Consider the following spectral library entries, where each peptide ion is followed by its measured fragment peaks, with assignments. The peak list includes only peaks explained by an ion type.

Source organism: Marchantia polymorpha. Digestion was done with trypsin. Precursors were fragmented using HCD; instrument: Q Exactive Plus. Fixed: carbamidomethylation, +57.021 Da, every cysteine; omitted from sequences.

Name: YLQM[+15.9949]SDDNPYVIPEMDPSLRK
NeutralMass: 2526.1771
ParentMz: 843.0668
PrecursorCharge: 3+
MZ: [101.071, 102.055, 129.102, 136.076, 185.165, 199.107, 201.123, 213.160, 227.102, 233.128, 249.159, 261.124, 277.154, 300.695, 360.191, 405.212, 473.169, 536.776, 552.248, 593.318, 600.382, 622.251, 715.408, 772.912, 846.450, 965.364, 966.350, 975.494, 983.376, 988.479, 1061.986, 1072.544, 1179.493, 1185.629, 1226.475, 1243.495, 1284.699, 1342.560]
y: [84, 24, 28, 205, 46, 46, 27, 35, 99, 85, 150, 38, 56, 55, 59, 62, 80, 549, 38, 96, 467, 54, 47, 48, 94, 31, 77, 60, 337, 37, 42, 1000, 30, 184, 29, 82, 81, 68]
ion: ["imm(Q)", "imm(E)", "y1-H2O", "imm(Y)", "internal-VI-CO", "internal-PE-CO", "internal-SL", "internal-VI", "internal-PE", "internal-PY-CO", "a2", "internal-PY", "b2", "y5(2+)", "internal-PYV", "b3", "internal-PEMD", "y9(2+)", "b4", "y10(2+)", "y5", "b5-NH3", "y6", "y13(2+)", "y7", "b8-H2O", "b8-NH3", "y8", "b8", "y17(2+)", "y18(2+)", "y9", "b10-CH4SO", "y10", "b10-NH3", "b10", "y11", "b11"]
Confidence in the match: 0.99

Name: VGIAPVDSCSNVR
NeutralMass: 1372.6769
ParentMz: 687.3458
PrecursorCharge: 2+
MZ: [129.102, 133.042, 141.102, 143.118, 157.097, 157.133, 169.097, 169.133, 171.113, 175.119, 185.128, 197.128, 242.150, 242.186, 268.165, 270.181, 274.187, 312.155, 313.223, 341.218, 383.191, 475.260, 508.233, 517.240, 552.759, 635.292, 678.341, 722.324, 837.351, 936.419, 1015.459, 1016.448, 1033.472, 1104.509, 1274.608]
y: [25, 11, 20, 41, 34, 27, 42, 116, 33, 30, 29, 77, 84, 22, 17, 372, 12, 32, 105, 95, 13, 24, 17, 503, 164, 44, 27, 139, 275, 113, 20, 24, 1000, 175, 14]
ion: ["a2", "imm(C(cam))", "internal-AP-CO", "internal-GI-CO", "b2", "internal-IA-CO", "internal-AP", "internal-PV-CO", "internal-GI", "y1", "internal-IA", "internal-PV", "internal-GIA", "a3", "internal-APV", "b3", "y2", "internal-PVD", "a4", "b4", "internal-APVD", "y4", "y9-H2O(2+)", "y9(2+)", "y10(2+)", "y5", "precursor-H2O(2+)", "y6", "y7", "y8", "y9-H2O", "y9-NH3", "y9", "y10", "y12"]
Confidence in the match: 0.99

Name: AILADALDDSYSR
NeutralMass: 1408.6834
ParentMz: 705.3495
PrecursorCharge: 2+
MZ: [136.076, 157.133, 159.076, 175.119, 185.128, 187.071, 199.180, 201.123, 227.175, 229.117, 258.108, 262.151, 298.212, 300.155, 369.248, 371.191, 425.215, 456.281, 484.276, 512.245, 527.319, 555.315, 613.290, 627.272, 742.300, 855.383, 926.419, 1041.447, 1112.484, 1225.568]
y: [101, 878, 34, 105, 1000, 45, 56, 35, 42, 33, 66, 41, 462, 212, 80, 127, 36, 31, 66, 201, 24, 70, 49, 231, 454, 387, 423, 711, 702, 370]
ion: ["imm(Y)", "a2", "internal-AD-CO", "y1", "b2", "internal-AD", "internal-IL-CO", "internal-LD-CO", "internal-IL", "internal-LD", "internal-ADA", "y2", "b3", "internal-LAD", "b4", "internal-LADA", "y3", "a5", "b5", "y4", "a6", "b6", "y11(2+)", "y5", "y6", "y7", "y8", "y9", "y10", "y11"]
Confidence in the match: 0.99

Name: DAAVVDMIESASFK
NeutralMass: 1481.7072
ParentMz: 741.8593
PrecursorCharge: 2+
MZ: [102.055, 104.053, 120.081, 129.102, 143.117, 147.112, 159.076, 171.113, 171.149, 187.071, 199.144, 230.113, 247.073, 258.108, 294.180, 314.170, 329.181, 339.163, 357.176, 360.156, 381.211, 385.206, 452.249, 456.243, 539.281, 571.273, 668.321, 781.407, 912.452, 1027.473, 1126.543, 1225.602]
y: [23, 29, 105, 51, 90, 68, 127, 69, 32, 498, 20, 22, 18, 1000, 31, 30, 91, 21, 331, 34, 73, 24, 40, 41, 122, 41, 130, 89, 108, 336, 457, 87]
ion: ["imm(E)", "imm(M)", "imm(F)", "y1-H2O", "internal-AV-CO", "y1", "a2", "internal-AV", "internal-VV-CO", "b2", "internal-VV", "a3", "internal-DM", "b3", "y2", "internal-VVD", "a4", "b4-H2O", "b4", "internal-DMI", "y3", "internal-AVVD", "y4", "b5", "y5", "b6", "y6", "y7", "y8", "y9", "y10", "y11"]
Confidence in the match: 0.99

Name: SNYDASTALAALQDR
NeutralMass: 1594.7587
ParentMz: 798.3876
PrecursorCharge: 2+
MZ: [136.075, 158.092, 175.118, 185.055, 185.128, 202.081, 244.091, 278.113, 279.097, 290.144, 350.133, 365.143, 418.203, 463.146, 480.170, 531.288, 533.196, 534.177, 551.206, 602.323, 673.361, 786.443, 789.375, 857.481, 940.524, 958.529, 1045.560, 1116.598, 1231.626, 1394.694]
y: [356, 122, 409, 122, 73, 976, 102, 88, 166, 111, 104, 104, 236, 138, 207, 308, 83, 91, 145, 550, 881, 786, 73, 668, 86, 678, 1000, 466, 525, 179]
ion: ["imm(Y)", "y1-NH3", "y1", "b2-NH3", "internal-AL", "b2", "internal-QD", "internal-NY", "internal-YD", "y2", "internal-YDA", "b3", "y3", "b4-NH3", "b4", "y4", "b5-H2O", "b5-NH3", "b5", "y5", "y6", "y7", "precursor-H2O(2+)", "y8", "y9-H2O", "y9", "y10", "y11", "y12", "y13"]
Confidence in the match: 0.99

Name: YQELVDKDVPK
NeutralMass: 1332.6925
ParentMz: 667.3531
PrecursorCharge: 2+
MZ: [101.071, 102.055, 129.102, 130.086, 136.075, 147.113, 226.155, 244.164, 275.102, 292.129, 343.234, 421.172, 534.251, 576.812, 577.305, 585.819, 586.353, 701.375, 800.441, 913.539, 991.464, 1042.570, 1090.532]
y: [72, 85, 260, 69, 1000, 251, 116, 778, 139, 608, 86, 311, 120, 92, 202, 134, 108, 152, 190, 270, 99, 509, 179]
ion: ["imm(Q)", "imm(E)", "y1-H2O", "y1-NH3", "imm(Y)", "y1", "y2-H2O", "y2", "b2-NH3", "b2", "y3", "b3", "b4", "y10-H2O(2+)", "y10-NH3(2+)", "y10(2+)", "y5", "y6", "y7", "y8", "b8", "y9", "b9"]
Confidence in the match: 0.99